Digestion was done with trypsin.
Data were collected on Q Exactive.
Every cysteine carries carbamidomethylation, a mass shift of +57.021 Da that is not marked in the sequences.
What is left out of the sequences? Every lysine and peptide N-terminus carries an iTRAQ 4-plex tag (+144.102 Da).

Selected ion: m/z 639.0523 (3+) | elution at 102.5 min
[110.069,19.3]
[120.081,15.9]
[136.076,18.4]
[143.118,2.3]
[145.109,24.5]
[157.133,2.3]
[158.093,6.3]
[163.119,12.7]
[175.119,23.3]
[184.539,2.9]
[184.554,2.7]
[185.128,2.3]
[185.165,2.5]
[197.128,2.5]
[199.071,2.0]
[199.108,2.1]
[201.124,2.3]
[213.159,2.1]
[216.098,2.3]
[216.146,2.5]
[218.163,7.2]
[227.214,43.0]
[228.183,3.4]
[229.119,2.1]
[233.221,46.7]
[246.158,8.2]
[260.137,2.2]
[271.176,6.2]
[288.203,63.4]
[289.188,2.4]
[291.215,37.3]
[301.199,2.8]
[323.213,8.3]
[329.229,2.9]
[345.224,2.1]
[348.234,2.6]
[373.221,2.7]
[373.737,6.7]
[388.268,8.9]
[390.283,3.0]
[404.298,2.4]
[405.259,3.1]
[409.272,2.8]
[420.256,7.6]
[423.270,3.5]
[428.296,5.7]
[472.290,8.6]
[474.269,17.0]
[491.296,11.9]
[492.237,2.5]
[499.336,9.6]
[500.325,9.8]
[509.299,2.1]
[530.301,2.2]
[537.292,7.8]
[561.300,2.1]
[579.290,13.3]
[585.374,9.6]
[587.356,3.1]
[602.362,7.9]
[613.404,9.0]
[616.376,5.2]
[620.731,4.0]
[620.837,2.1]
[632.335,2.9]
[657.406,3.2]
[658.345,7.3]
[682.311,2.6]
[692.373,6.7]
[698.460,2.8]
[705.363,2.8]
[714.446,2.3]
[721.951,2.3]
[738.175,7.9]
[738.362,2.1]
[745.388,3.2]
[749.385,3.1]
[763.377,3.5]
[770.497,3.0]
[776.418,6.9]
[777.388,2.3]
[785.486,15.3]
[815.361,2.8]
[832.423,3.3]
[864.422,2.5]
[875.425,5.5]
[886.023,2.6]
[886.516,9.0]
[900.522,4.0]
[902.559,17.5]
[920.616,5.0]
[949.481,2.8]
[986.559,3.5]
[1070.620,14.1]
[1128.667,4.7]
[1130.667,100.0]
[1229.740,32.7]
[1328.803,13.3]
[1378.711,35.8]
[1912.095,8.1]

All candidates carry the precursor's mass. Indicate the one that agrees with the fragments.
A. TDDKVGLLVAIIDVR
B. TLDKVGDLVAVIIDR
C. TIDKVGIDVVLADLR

C, that is, TIDKVGIDVVLADLR.

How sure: 99%
Identified fragments: b8 1130.667; y2 288.203; b9 1229.740; cleaved tag 145.109; y1 175.119; b6 902.559; b3 474.269; y7 785.486; y10 1070.620; b10 1328.803; b1 246.158; a1 218.163; b4++ 373.737; y1-NH3 158.093; y2-NH3 271.176; y8 900.522; b5++ 423.270; y5 587.356